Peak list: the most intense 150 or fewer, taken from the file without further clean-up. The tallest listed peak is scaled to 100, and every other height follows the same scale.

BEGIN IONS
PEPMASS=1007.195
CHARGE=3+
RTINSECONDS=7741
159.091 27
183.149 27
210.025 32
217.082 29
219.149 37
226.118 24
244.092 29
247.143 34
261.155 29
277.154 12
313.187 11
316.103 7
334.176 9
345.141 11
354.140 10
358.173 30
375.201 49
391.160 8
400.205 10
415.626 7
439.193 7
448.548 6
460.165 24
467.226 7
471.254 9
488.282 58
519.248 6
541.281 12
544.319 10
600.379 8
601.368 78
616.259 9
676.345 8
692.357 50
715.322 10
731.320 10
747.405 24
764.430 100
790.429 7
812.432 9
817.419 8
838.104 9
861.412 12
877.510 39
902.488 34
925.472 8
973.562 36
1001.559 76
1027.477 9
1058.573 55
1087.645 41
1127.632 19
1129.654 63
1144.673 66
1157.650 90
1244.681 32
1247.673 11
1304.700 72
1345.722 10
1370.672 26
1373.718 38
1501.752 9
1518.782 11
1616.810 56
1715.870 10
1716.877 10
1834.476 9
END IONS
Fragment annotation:
764.430 → y6
1157.650 → b11
601.368 → y5
1001.559 → b9
1304.700 → y11
1144.673 → y10
1129.654 → a11
488.282 → y4
1616.810 → b15
1058.573 → b10
692.357 → b6
375.201 → y3
1087.645 → y9
877.510 → y7
1373.718 → b13
219.149 → a2
973.562 → y8-NH3
247.143 → b2
902.488 → b8
1244.681 → b12
358.173 → y3-NH3
261.155 → y2
217.082 → internal SE
244.092 → internal QD
460.165 → internal SEQD
747.405 → y6-NH3
1127.632 → y10-NH3
277.154 → internal LY
345.141 → internal SEQ
1518.782 → y13
1345.722 → a13
1716.877 → b16 isotope
1715.870 → b16
1501.752 → y13-NH3
471.254 → y4-NH3
334.176 → b3
600.379 → internal PLLYL
Proposed peptides:
1. VFSMARPLVGVSEQDVC(cam)GPLLYLLNNK (prob. 0.99)
Modified residues: carbamidomethylation on C17 | Elemental formula: C135H219N35O39S2 | Share of listed intensity explained: 80% | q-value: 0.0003 | Protein match: Venom factor isoform X1 (LOC106592053, A0ABM3DZ83) | Location: 1187-1213 | Organism: Salmo salar | Order not fixed by the main ion series: V1-F2, M4-R6, P7-L8, P19-L20, N26-K27

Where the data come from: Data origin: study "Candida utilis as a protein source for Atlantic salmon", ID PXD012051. The sample was taken from Salmo salar. Proteolysis: trypsin. The instrument was Q Exactive.